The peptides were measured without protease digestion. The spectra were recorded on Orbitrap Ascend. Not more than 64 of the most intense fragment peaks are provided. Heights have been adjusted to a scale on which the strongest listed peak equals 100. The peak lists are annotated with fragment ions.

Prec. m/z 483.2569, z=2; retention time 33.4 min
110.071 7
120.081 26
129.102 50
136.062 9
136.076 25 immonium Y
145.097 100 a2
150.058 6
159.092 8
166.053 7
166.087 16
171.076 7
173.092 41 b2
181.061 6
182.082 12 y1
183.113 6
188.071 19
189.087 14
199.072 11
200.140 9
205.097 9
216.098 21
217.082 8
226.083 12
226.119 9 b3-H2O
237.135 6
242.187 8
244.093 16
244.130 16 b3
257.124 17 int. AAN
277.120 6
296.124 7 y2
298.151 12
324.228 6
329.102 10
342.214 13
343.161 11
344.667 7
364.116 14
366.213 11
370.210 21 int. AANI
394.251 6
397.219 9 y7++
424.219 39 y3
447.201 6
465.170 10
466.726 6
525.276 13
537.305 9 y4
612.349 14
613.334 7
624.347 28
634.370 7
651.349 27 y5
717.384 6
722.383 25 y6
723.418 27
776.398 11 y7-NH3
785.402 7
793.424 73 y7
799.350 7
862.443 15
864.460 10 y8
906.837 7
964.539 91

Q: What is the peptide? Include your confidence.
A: TAAANIKNY [99%]